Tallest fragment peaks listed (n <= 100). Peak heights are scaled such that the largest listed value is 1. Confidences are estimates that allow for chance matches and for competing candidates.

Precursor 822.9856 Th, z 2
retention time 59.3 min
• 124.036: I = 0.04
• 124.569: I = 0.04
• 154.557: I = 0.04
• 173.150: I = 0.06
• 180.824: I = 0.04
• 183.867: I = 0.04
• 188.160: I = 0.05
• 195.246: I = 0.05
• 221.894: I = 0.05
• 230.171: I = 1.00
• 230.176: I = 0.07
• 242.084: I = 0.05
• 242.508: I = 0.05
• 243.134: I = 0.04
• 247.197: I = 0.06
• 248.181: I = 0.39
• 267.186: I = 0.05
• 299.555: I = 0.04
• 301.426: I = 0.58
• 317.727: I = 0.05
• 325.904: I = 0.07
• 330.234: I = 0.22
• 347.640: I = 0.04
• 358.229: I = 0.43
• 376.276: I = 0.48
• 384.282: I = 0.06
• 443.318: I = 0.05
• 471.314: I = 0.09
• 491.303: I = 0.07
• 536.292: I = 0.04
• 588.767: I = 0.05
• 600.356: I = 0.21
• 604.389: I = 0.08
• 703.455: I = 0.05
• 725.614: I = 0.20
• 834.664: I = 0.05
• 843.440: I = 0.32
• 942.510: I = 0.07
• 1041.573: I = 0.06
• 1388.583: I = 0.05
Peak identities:
m/z 230.171: whole tag
m/z 330.234: a(1)+
m/z 358.229: b(1)+
m/z 376.276: y(1)+
m/z 443.318: a(2)+
m/z 471.314: b(2)+
m/z 491.303: y(2)+
m/z 600.356: b(3)+
m/z 604.389: y(3)+
m/z 703.455: y(4)+
m/z 843.440: b(6)+
m/z 942.510: b(7)+
m/z 1041.573: b(8)+
Putative peptide: (tmt)-QLEAGDVVLDK(tmt)
Est. probability: 0.99
PTMs: a TMT 6/10/11-plex tag on the N-terminus and a TMT 6/10/11-plex tag on K11
Formula: C67[13C]8H127N15[15N]2O23
Monoisotopic mass: 1643.9500 Da
Error: +4.0 ppm
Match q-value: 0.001
Neutral mass: 1643.957 Da
Residues the ladder does not order: A4-D6

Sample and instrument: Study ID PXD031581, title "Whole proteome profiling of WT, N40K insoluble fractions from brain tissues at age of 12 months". The analysed material came from Mus musculus. Sample conditions: run type: fraction series; material: hippocampus; time: 12 months of age; extract: RIPA-insoluble fraction (8 M urea, 2% SDS); tmt mix: wild type and N40K transgenic; fraction: 35. Digestion was done with trypsin. Spectra were recorded on Q Exactive HF using HCD fragmentation.